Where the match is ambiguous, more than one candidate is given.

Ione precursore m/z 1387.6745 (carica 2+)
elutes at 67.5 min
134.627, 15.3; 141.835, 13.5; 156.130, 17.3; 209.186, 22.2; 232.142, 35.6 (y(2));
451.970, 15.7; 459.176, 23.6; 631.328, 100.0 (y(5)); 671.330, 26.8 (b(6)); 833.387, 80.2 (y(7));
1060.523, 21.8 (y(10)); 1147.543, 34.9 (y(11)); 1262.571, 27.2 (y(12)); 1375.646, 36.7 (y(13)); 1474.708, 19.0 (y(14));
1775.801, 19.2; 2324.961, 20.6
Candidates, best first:
  LVTDQNISENWVIDSGAVSDWNVGR (90%)
PTMs: none
Elemental formula: C120H184N34O42
Calculated monoisotopic mass: 2773.3307 Da
Precursor mass error: +1.3 ppm
Explained intensity: 72%
Bond coverage: 9 of 24
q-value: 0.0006
Protein: Isoform 2 of Low molecular weight phosphotyrosine protein phosphatase (ACP1, P24666-2)
Measured neutral mass: 2773.334 Da

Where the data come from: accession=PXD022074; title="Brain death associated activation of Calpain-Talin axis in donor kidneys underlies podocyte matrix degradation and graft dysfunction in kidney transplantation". The biological material was derived from Homo sapiens. Sample conditions: run type: fraction series; material: kidney cortex biopsy, pooled; fraction: gel slice 22. The protease here was trypsin. Acquisition instrument: Q Exactive HF.